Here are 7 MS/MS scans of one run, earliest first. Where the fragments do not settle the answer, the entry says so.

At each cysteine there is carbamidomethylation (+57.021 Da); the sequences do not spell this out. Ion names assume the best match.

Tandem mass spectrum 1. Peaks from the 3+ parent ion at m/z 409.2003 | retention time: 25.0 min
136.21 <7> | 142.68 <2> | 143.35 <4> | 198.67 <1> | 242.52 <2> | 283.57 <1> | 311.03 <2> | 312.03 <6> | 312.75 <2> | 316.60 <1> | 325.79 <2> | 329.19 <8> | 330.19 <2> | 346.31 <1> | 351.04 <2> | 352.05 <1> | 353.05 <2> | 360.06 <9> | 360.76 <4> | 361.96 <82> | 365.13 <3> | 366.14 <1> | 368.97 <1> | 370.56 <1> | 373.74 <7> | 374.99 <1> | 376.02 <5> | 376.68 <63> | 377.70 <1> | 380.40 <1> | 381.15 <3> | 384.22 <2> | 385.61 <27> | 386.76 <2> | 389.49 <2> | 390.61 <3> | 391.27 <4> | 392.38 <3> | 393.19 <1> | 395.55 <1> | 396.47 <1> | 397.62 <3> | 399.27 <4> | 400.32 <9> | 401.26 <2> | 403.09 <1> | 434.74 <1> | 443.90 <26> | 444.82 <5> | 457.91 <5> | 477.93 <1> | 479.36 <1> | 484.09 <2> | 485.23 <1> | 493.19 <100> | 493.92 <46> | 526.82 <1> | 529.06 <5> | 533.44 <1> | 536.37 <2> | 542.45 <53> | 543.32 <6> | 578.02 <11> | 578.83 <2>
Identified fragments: y(2) +HR at 312.03 | y(6)(2+) at 373.74 | y(9)(2+) +VS[Phospho]A at 542.45 | y(9)(3+) at 361.96 | y(10)(2+) +A at 578.02 | y(10)(3+) at 385.61 | y(7)-H2O(2+) at 400.32 | y(8)-H3PO4(2+) at 443.90 | y(8)(2+) or y(9)-H3PO4(2+) at 493.19 | precursor-H3PO4(3+) at 376.68
Candidates:
  AAVS[Phospho]APLSHHR | 0.35
  AAVSAPLS[Phospho]HHR | 0.25
  none of these | 0.40

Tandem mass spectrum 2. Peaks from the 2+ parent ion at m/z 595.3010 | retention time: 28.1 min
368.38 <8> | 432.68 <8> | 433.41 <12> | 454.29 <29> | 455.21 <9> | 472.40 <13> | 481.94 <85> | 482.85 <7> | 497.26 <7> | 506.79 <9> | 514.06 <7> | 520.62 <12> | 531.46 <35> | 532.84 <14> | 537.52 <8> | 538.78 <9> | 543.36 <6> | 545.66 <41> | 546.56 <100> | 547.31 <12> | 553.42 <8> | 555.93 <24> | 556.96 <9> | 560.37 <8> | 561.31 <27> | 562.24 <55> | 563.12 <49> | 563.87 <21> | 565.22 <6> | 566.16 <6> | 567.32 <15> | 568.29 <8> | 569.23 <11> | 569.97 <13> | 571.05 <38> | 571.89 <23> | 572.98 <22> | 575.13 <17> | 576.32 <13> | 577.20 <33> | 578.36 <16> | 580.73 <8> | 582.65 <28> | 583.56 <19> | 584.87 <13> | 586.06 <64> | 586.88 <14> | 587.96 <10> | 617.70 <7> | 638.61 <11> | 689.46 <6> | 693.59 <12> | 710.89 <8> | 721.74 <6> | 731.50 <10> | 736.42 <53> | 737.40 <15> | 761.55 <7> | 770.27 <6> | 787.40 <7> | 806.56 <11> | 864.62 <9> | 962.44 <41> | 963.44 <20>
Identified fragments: y(4) at 472.40 | y(6) +PS[Phospho] at 736.42 | y(8) +PE at 962.44 | y(8)(2+) at 481.94 | y(9)(2+) +V at 531.46 | b(4) at 454.29 | y(8)-H3PO4 at 864.62 | a(7) at 787.40 | precursor-H3PO4(2+) at 546.56 | precursor-H2O(2+) at 586.06 | b(4) M+1 at 455.21 | y(6) M+1 at 737.40
Candidates:
  KVPEPS[Phospho]PVTR | 0.45
  none of these | 0.55

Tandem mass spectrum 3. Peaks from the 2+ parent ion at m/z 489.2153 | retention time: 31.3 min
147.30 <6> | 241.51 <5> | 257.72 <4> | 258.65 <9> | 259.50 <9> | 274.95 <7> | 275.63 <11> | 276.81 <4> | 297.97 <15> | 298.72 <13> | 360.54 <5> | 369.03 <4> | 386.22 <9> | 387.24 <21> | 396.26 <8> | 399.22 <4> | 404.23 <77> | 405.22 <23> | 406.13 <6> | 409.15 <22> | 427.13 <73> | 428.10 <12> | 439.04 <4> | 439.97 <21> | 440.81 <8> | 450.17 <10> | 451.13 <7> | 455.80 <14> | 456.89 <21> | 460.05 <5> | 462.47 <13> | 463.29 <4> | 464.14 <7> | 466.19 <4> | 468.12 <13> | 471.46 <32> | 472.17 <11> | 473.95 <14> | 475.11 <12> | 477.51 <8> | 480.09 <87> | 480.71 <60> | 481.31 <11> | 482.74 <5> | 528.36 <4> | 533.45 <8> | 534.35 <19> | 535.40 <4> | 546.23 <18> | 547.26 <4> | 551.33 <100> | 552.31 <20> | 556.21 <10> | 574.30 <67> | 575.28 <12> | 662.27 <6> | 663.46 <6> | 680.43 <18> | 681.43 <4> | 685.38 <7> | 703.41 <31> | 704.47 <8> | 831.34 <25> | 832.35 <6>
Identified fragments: y(1) +K at 147.30 | y(3) +EQ at 404.23 | y(4) +F at 551.33 | y(5) +E at 680.43 | b(3) +[Gln->pyro-Glu]-QGE at 297.97 | b(4) +E at 427.13 | b(5) +F at 574.30 | b(6) +E at 703.41 | b(7) +Q at 831.34 | y(3)-H2O at 386.22 | y(3)-NH3 at 387.24 | y(4)-NH3 at 534.35 | y(5)-H2O at 662.27 | y(5)-NH3 at 663.46 | b(4)-H2O at 409.15 | b(5)-H2O at 556.21 | b(6)-H2O at 685.38 | a(4) at 399.22 | precursor-H2O(2+) at 480.09 | y(3) M+1 at 405.22 | b(4) M+1 at 428.10 | y(4)-NH3 M+1 at 535.40 | y(4) M+1 at 552.31 | b(5) M+1 at 575.28 | y(5) M+1 at 681.43 | b(6) M+1 at 704.47 | b(7) M+1 at 832.35
Candidates:
  [Gln->pyro-Glu]-QGEEFEQK | 0.95
Cleavages seen: 5 of 7; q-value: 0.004; Taxon: Mus musculus

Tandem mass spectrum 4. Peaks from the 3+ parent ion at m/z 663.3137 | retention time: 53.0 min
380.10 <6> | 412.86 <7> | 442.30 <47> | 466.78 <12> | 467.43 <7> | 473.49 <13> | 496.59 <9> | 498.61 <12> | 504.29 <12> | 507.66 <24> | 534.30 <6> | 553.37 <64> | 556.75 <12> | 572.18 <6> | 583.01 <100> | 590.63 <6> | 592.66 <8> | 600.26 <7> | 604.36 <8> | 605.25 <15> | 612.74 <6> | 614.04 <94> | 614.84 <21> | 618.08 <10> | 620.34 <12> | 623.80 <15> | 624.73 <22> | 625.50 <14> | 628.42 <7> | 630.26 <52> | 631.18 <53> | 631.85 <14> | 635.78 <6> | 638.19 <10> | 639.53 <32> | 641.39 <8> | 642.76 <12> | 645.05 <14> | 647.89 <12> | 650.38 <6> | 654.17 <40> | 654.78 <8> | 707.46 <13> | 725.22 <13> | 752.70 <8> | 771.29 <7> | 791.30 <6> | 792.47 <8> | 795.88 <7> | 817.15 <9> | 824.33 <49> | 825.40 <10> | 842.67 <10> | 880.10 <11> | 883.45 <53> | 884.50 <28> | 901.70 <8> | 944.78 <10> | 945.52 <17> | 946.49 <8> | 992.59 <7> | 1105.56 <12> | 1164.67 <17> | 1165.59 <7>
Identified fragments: y(8) at 883.45 | y(8)(2+) at 442.30 | y(10)(2+) +AI at 534.30 | y(11) +P at 1164.67 | y(11)(2+) at 583.01 | b(5) at 654.17 | b(6) +A at 725.22 | b(7) +V at 824.33 | b(9) +PA at 992.59 | b(9)(2+) at 496.59 | b(10) +I at 1105.56 | b(10)(2+) at 553.37 | b(14)(2+) at 752.70 | y(3)-NH3 at 380.10 | b(10)-H3PO4(2+) at 504.29 | precursor-H3PO4(3+) at 630.26 | b(7) M+1 at 825.40 | y(8) M+1 at 884.50 | y(11) M+1 at 1165.59
Candidates:
  RSS[Phospho]DQAVPAIPTSNSYSK | 0.35
  RS[Phospho]SDQAVPAIPTSNSYSK | 0.35
  none of these | 0.30

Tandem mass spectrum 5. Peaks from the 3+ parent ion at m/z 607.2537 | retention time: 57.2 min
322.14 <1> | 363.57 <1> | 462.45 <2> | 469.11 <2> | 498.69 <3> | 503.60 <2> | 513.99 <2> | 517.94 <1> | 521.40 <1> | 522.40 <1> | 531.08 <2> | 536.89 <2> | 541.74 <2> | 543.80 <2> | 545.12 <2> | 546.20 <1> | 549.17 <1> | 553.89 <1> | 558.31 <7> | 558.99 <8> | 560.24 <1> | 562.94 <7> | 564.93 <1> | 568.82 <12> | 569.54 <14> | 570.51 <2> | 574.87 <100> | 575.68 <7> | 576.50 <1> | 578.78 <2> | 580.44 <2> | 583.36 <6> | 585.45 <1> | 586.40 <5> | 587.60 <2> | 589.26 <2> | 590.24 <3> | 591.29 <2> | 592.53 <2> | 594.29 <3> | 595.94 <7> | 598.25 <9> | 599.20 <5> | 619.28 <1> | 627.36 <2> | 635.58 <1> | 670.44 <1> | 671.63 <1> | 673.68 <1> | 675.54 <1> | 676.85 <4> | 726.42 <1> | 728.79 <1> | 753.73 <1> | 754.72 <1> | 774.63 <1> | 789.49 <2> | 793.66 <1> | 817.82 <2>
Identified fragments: y(3) +FFR at 469.11 | y(4) +E at 598.25 | b(5) at 583.36 | b(9)-H3PO4(2+) at 498.69 | b(10)-H3PO4(2+) at 562.94 | precursor-H3PO4(3+) at 574.87
Candidates:
  ANM[Oxidation]HISES[Phospho]QQEFFR | 0.85
  ANM[Oxidation]HIS[Phospho]ESQQEFFR | 0.10
Cleavages seen: 3 of 13; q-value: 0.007; Taxon: Mus musculus

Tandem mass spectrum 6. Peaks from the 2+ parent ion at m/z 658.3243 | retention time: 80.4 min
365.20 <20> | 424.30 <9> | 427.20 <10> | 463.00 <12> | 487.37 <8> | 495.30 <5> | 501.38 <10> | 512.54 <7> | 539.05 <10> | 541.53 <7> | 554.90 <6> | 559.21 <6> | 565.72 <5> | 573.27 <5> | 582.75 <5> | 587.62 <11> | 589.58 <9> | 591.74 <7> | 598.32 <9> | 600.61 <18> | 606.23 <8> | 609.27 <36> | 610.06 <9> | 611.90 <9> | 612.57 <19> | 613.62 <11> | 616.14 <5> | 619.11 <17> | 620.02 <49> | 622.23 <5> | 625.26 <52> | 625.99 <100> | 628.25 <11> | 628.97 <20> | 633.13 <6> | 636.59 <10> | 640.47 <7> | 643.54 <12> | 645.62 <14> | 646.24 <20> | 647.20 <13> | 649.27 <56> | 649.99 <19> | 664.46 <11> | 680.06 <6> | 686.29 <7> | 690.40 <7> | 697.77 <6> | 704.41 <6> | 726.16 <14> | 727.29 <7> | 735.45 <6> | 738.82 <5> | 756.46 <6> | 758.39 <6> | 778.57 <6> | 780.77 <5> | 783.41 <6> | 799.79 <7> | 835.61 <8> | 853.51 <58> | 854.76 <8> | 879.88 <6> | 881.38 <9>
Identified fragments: nothing assigned
Candidates: none found

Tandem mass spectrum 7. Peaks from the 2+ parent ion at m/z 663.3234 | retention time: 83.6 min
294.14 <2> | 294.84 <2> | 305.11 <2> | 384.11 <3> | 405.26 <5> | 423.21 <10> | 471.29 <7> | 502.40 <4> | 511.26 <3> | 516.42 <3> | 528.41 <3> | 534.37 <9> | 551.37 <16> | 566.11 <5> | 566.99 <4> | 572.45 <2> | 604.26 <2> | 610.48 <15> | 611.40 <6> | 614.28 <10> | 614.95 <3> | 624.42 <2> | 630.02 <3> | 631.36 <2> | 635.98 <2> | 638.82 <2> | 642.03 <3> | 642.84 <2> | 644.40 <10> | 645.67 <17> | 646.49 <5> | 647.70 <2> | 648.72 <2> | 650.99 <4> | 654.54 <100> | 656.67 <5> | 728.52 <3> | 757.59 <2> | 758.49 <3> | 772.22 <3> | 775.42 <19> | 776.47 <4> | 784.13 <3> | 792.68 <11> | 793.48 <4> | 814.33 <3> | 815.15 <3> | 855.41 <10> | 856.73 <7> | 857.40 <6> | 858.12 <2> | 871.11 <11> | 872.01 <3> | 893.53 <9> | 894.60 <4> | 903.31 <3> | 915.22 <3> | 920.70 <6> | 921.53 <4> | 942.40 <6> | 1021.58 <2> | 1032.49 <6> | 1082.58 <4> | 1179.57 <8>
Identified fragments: y(2) +FK at 294.14 | y(3) +E at 423.21 | y(4) +Q at 551.37 | y(7) +TQI at 893.53 | y(8) +Q at 1021.58 | b(2) +[Acetyl]-FD at 305.11 | b(6) at 775.42 | b(8) +QE at 1032.49 | b(9) +F at 1179.57 | b(5)-H2O at 644.40 | b(4) or y(4)-NH3 at 534.37 | precursor-H2O(2+) at 654.54 | b(6) M+1 at 776.47 | y(7) M+1 at 894.60
Candidates:
  [Acetyl]-FDQTQIQEFK | 0.90
Cleavages seen: 6 of 9; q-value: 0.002

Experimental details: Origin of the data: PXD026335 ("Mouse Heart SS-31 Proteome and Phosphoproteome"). The sample was obtained from Mus musculus. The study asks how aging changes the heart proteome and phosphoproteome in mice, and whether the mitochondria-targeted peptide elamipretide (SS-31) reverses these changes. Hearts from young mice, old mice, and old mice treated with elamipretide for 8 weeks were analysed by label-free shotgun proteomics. Recorded for this sample: material: heart; extract: phosphopeptide enrichment (Fe-IMAC); method: LTQ Orbitrap Velos, CID ion trap MS/MS. Cleavage enzyme: trypsin. Acquired with CID fragmentation. Fragment masses are of low resolution, good to about 0.5 m/z.